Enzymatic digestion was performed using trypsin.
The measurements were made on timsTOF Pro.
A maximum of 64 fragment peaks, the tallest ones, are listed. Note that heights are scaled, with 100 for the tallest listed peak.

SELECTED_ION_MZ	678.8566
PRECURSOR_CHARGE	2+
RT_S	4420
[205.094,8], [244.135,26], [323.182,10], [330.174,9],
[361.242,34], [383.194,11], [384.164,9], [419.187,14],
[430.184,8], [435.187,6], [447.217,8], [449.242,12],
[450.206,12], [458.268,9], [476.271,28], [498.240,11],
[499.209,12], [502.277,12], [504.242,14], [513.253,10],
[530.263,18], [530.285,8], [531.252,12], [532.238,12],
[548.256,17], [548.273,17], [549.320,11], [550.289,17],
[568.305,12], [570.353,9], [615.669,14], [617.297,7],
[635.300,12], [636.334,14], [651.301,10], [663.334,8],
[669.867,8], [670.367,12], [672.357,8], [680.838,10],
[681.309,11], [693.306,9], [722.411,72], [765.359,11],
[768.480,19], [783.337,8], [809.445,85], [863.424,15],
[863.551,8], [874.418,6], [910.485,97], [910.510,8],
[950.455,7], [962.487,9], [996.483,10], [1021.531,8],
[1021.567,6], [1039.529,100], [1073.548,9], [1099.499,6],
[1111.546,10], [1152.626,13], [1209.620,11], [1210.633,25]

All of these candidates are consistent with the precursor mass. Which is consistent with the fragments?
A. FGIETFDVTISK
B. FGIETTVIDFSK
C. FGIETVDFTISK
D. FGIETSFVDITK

D fits best. b and y ions that find a matching peak: 8 for A, 8 for B, 8 for C and 13 for D.

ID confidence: 0.99
Assignments: y3 361.24, y4 476.27, y6 722.41, y7 809.45, y8 910.49, y9 1039.53, y10 1152.63, y11 1209.62, b2 205.09, b4 447.22, b5 548.27, b6 635.30, b9 996.48, y4-H2O 458.27, y9-H2O 1021.53, y10-NH3²⁺ 568.31, b5-H2O 530.26, b6-H2O 617.30, b8-H2O 863.42